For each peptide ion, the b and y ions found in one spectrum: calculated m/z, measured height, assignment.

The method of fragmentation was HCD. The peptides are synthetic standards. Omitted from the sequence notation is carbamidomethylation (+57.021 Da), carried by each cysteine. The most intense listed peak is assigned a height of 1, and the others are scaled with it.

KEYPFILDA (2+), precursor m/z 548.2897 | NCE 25
peak 205.082 / 0.65 (y_2)
peak 258.145 / 0.02 (b_2)
peak 318.166 / 0.20 (y_3)
peak 333.168 / 0.02 (b_5(2+))
peak 389.710 / 0.07 (b_6(2+))
peak 421.208 / 0.22 (b_3)
peak 431.250 / 0.03 (y_4)
peak 446.252 / 0.06 (b_7(2+))
peak 503.766 / 0.03 (b_8(2+))
peak 518.261 / 0.04 (b_4)
peak 578.318 / 0.01 (y_5)
peak 665.329 / 0.42 (b_5)
peak 675.371 / 0.10 (y_6)
peak 778.413 / 1.00 (b_6)
peak 838.435 / 0.02 (y_7)
peak 891.497 / 0.52 (b_7)
peak 1006.524 / 0.13 (b_8)

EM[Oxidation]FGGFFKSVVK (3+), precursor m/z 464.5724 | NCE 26
peak 147.113 / 0.10 (y_1)
peak 173.128 / 0.03 (y_3(2+))
peak 246.181 / 0.03 (y_2)
peak 277.085 / 0.02 (b_2)
peak 280.692 / 0.01 (y_5(2+))
peak 345.250 / 0.01 (y_3)
peak 354.226 / 0.02 (y_6(2+))
peak 427.760 / 0.02 (y_7(2+))
peak 432.282 / 0.06 (y_4)
peak 456.271 / 0.10 (y_8(2+))
peak 484.782 / 0.52 (y_9(2+))
peak 558.316 / 1.00 (y_10(2+))
peak 560.377 / 0.05 (y_5)
peak 631.834 / 0.03 (y_11(2+))
peak 685.265 / 0.01 (b_6)
peak 707.445 / 0.05 (y_6)
peak 854.513 / 0.01 (y_7)
peak 911.535 / 0.02 (y_8)
peak 968.556 / 0.02 (y_9)

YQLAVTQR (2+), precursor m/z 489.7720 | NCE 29
peak 175.119 / 0.03 (y_1)
peak 287.669 / 0.01 (y_5(2+))
peak 292.129 / 0.52 (b_2)
peak 303.178 / 0.02 (y_2)
peak 404.225 / 0.13 (y_3)
peak 405.213 / 0.08 (b_3)
peak 408.240 / 0.02 (y_7(2+))
peak 476.250 / 0.02 (b_4)
peak 503.294 / 0.16 (y_4)
peak 574.331 / 0.43 (y_5)
peak 687.415 / 1.00 (y_6)
peak 815.473 / 0.05 (y_7)

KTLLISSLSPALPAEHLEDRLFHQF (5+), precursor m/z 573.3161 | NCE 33
peak 166.086 / 0.14 (y_1)
peak 230.150 / 0.03 (b_2)
peak 285.205 / 0.03 (b_5(2+))
peak 294.145 / 0.14 (y_2)
peak 328.721 / 0.02 (b_6(2+))
peak 343.234 / 0.06 (b_3)
peak 372.237 / 0.01 (b_7(2+))
peak 424.232 / 0.03 (y_6(2+))
peak 428.779 / 0.01 (b_8(2+))
peak 431.204 / 0.15 (y_3)
peak 447.895 / 0.03 (y_10(3+))
peak 456.318 / 0.35 (b_4)
peak 472.295 / 0.08 (b_9(2+))
peak 481.746 / 0.06 (y_7(2+))
peak 514.588 / 0.01 (y_12(3+))
peak 546.267 / 0.02 (y_8(2+))
peak 546.939 / 0.42 (y_13(3+))
peak 569.402 / 0.19 (b_5)
peak 578.272 / 0.03 (y_4)
peak 584.634 / 0.12 (y_14(3+))
peak 602.809 / 0.04 (y_9(2+))
peak 608.313 / 0.02 (y_15(3+))
peak 634.363 / 0.01 (b_18(3+))
peak 640.664 / 0.28 (y_16(3+))
peak 656.434 / 0.05 (b_6)
peak 669.674 / 0.03 (y_17(3+))
peak 671.339 / 0.13 (y_10(2+))
peak 691.356 / 0.01 (y_5)
peak 735.860 / 0.06 (y_11(2+))
peak 736.380 / 0.05 (y_19(3+))
peak 743.466 / 0.28 (b_7)
peak 765.390 / 0.02 (y_20(3+))
peak 771.378 / 0.08 (y_12(2+))
peak 819.905 / 1.00 (y_13(2+))
peak 847.457 / 0.03 (y_6)
peak 856.550 / 0.12 (b_8)
peak 876.447 / 0.15 (y_14(2+))
peak 878.474 / 0.01 (y_23(3+))
peak 911.965 / 0.13 (y_15(2+))
peak 943.582 / 0.03 (b_9)
peak 960.492 / 0.05 (y_16(2+))
peak 962.484 / 0.02 (y_7)
peak 1004.008 / 0.02 (y_17(2+))
peak 1091.527 / 0.04 (y_8)
peak 1204.611 / 0.02 (y_9)

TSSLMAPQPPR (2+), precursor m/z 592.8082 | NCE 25
peak 175.119 / 0.01 (y_1)
peak 189.087 / 0.07 (b_2)
peak 272.172 / 0.01 (y_2)
peak 276.119 / 0.07 (b_3)
peak 297.672 / 0.03 (y_5(2+))
peak 333.190 / 0.01 (y_6(2+))
peak 369.224 / 0.20 (y_3)
peak 389.203 / 0.09 (b_4)
peak 398.710 / 0.03 (y_7(2+))
peak 455.252 / 0.02 (y_8(2+))
peak 497.283 / 0.03 (y_4)
peak 498.768 / 0.03 (y_9(2+))
peak 520.244 / 0.08 (b_5)
peak 542.284 / 0.01 (y_10(2+))
peak 591.281 / 0.12 (b_6)
peak 594.336 / 1.00 (y_5)
peak 665.373 / 0.62 (y_6)
peak 796.413 / 0.59 (y_7)
peak 816.392 / 0.04 (b_8)
peak 909.497 / 0.11 (y_8)
peak 996.530 / 0.14 (y_9)

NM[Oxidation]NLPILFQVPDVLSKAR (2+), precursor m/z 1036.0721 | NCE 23
peak 175.119 / 0.08 (y_1)
peak 262.086 / 0.08 (b_2)
peak 376.129 / 0.23 (b_3)
peak 489.213 / 0.53 (b_4)
peak 673.436 / 0.09 (y_6)
peak 699.349 / 0.12 (b_6)
peak 791.969 / 0.26 (y_14(2+))
peak 812.433 / 0.15 (b_7)
peak 885.515 / 0.46 (y_8)
peak 905.533 / 0.12 (y_16(2+))
peak 959.502 / 0.14 (b_8)
peak 984.584 / 0.10 (y_9)
peak 1087.560 / 0.10 (b_9)
peak 1112.642 / 0.20 (y_10)
peak 1186.629 / 0.22 (b_10)
peak 1259.711 / 0.32 (y_11)
peak 1372.795 / 0.21 (y_12)
peak 1582.932 / 1.00 (y_14)

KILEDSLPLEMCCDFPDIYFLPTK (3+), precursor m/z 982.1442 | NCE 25
peak 147.113 / 0.05 (y_1)
peak 242.186 / 0.02 (b_2)
peak 248.160 / 0.06 (y_2)
peak 345.213 / 1.00 (y_3)
peak 355.270 / 0.03 (b_3)
peak 448.758 / 0.06 (b_8(2+))
peak 458.297 / 0.25 (y_4)
peak 484.313 / 0.05 (b_4)
peak 505.300 / 0.02 (b_9(2+))
peak 547.300 / 0.25 (y_9(2+))
peak 569.821 / 0.09 (b_10(2+))
peak 599.340 / 0.05 (b_5)
peak 605.366 / 0.15 (y_5)
peak 620.834 / 0.08 (y_10(2+))
peak 635.342 / 0.03 (b_11(2+))
peak 686.372 / 0.05 (b_6)
peak 715.357 / 0.02 (b_12(2+))
peak 758.363 / 0.03 (y_12(2+))
peak 768.429 / 0.22 (y_6)
peak 799.456 / 0.67 (b_7)
peak 838.378 / 0.10 (y_13(2+))
peak 852.886 / 0.07 (b_14(2+))
peak 881.513 / 0.08 (y_7)
peak 903.899 / 0.03 (y_14(2+))
peak 926.420 / 0.04 (b_15(2+))
peak 996.540 / 0.07 (y_8)
peak 1009.593 / 0.14 (b_9)
peak 1032.460 / 0.03 (b_17(2+))
peak 1073.488 / 0.19 (y_17(2+))
peak 1093.593 / 0.75 (y_9)
peak 1138.635 / 0.26 (b_10)
peak 1240.661 / 0.15 (y_10)
peak 1269.676 / 0.15 (b_11)
peak 1355.688 / 0.13 (y_11)
peak 1429.707 / 0.05 (b_12)
peak 1515.719 / 0.10 (y_12)
peak 1675.750 / 0.05 (y_13)
peak 1704.764 / 0.03 (b_14)
peak 1851.833 / 0.03 (b_15)

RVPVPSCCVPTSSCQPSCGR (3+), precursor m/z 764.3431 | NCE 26
peak 256.177 / 0.04 (b_2)
peak 288.632 / 0.06 (y_5(2+))
peak 452.298 / 0.41 (b_4)
peak 478.726 / 0.11 (b_8(2+))
peak 528.260 / 0.41 (b_9(2+))
peak 576.256 / 0.40 (y_5)
peak 618.758 / 0.71 (y_11(2+))
peak 627.310 / 0.03 (b_11(2+))
peak 668.293 / 0.04 (y_12(2+))
peak 670.826 / 0.04 (b_12(2+))
peak 704.314 / 0.06 (y_6)
peak 858.387 / 0.04 (b_15(2+))
peak 864.345 / 0.05 (y_7)
peak 920.366 / 0.16 (y_16(2+))
peak 951.377 / 0.10 (y_8)
peak 956.444 / 0.21 (b_8)
peak 1038.409 / 0.11 (y_9)
peak 1055.512 / 0.64 (b_9)
peak 1139.457 / 0.05 (y_10)
peak 1236.510 / 1.00 (y_11)

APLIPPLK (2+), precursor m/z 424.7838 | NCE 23
peak 147.113 / 0.08 (y_1)
peak 169.097 / 0.18 (b_2)
peak 260.197 / 0.01 (y_2)
peak 282.181 / 0.16 (b_3)
peak 284.197 / 0.05 (y_5(2+))
peak 357.250 / 0.01 (y_3)
peak 389.265 / 1.00 (y_7(2+))
peak 395.265 / 0.11 (b_4)
peak 454.302 / 0.49 (y_4)
peak 567.386 / 0.17 (y_5)
peak 680.471 / 0.29 (y_6)
peak 702.455 / 0.02 (b_7)
peak 777.523 / 0.05 (y_7)

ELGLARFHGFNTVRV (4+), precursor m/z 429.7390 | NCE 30
peak 118.086 / 0.07 (y_1)
peak 237.655 / 0.06 (y_4(2+))
peak 274.187 / 0.52 (y_2)
peak 373.256 / 0.45 (y_3)
peak 413.239 / 0.04 (b_4)
peak 435.239 / 0.13 (y_11(3+))
peak 465.251 / 0.02 (y_8(2+))
peak 472.933 / 0.08 (y_12(3+))
peak 474.303 / 0.29 (y_4)
peak 484.277 / 0.07 (b_5)
peak 491.941 / 1.00 (y_13(3+))
peak 529.635 / 0.06 (y_14(3+))
peak 588.346 / 0.41 (y_5)
peak 616.836 / 0.03 (y_10(2+))
peak 652.355 / 0.34 (y_11(2+))
peak 735.415 / 0.11 (y_6)
peak 737.407 / 0.14 (y_13(2+))
peak 792.436 / 0.24 (y_7)

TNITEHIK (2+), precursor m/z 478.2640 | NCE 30
peak 147.113 / 0.21 (y_1)
peak 216.098 / 1.00 (b_2)
peak 260.197 / 0.11 (y_2)
peak 314.177 / 0.01 (y_5(2+))
peak 329.182 / 0.07 (b_3)
peak 370.719 / 0.04 (y_6(2+))
peak 397.256 / 0.22 (y_3)
peak 427.740 / 0.07 (y_7(2+))
peak 430.230 / 0.03 (b_4)
peak 526.298 / 0.20 (y_4)
peak 559.272 / 0.01 (b_5)
peak 627.346 / 0.94 (y_5)
peak 696.331 / 0.04 (b_6)
peak 740.430 / 0.68 (y_6)
peak 809.415 / 0.03 (b_7)
peak 854.473 / 0.13 (y_7)

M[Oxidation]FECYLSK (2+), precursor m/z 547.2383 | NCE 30
peak 147.113 / 0.39 (y_1)
peak 234.145 / 0.86 (y_2)
peak 295.111 / 0.32 (b_2)
peak 347.229 / 0.34 (y_3)
peak 424.154 / 0.23 (b_3)
peak 510.292 / 0.27 (y_4)
peak 584.184 / 0.05 (b_4)
peak 670.323 / 0.58 (y_5)
peak 747.248 / 0.05 (b_5)
peak 799.365 / 1.00 (y_6)
peak 860.332 / 0.01 (b_6)
peak 946.434 / 0.41 (y_7)